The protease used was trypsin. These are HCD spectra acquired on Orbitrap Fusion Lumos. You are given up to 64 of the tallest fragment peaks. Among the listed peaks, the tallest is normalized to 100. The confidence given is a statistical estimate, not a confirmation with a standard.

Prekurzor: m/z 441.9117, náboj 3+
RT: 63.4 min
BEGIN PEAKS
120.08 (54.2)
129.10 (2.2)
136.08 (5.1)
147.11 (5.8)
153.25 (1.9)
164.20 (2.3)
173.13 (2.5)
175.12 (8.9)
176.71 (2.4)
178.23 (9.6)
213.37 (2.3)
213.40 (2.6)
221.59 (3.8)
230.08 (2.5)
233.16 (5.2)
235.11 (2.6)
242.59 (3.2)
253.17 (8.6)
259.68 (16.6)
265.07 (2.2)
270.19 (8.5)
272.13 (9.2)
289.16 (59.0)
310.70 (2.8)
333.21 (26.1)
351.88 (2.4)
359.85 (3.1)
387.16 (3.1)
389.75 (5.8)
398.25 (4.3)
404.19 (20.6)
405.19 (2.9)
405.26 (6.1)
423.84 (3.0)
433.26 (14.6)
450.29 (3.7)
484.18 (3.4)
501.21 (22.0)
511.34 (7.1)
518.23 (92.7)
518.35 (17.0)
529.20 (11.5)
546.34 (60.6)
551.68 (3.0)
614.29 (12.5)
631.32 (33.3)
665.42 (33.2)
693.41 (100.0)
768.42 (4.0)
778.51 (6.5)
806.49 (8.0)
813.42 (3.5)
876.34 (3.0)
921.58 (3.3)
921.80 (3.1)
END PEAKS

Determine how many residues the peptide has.
10 amino acid residues.

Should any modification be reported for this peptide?
No reportable modification.

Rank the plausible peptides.
LRYLFLNDNR
Est. probability: 0.99
Next best: none in contention

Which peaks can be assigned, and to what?
mz,ion
120.08,imm(F)
136.08,imm(Y)
175.12,y1+
230.08,int(ND)
253.17,b2-NH3+
270.19,b2+
272.13,y2-NH3+
289.16,y2+
387.16,y3-NH3+
404.19,y3+
405.26,a3+
433.26,b3+
501.21,y4-NH3+
518.23,y4+
518.35,a4+
546.34,b4+
614.29,y5-NH3+
631.32,y5+
665.42,a5+
693.41,b5+
778.51,a6+
806.49,b6+

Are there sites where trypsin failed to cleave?
Yes, 1: after R2.

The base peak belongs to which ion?
m/z 693.41, ion b5+, the first 5 residues (LRYLF), charge 1+.

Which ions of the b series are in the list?
b2, b3, b4, b5 and b6.

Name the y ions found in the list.
y1, y2, y3, y4 and y5.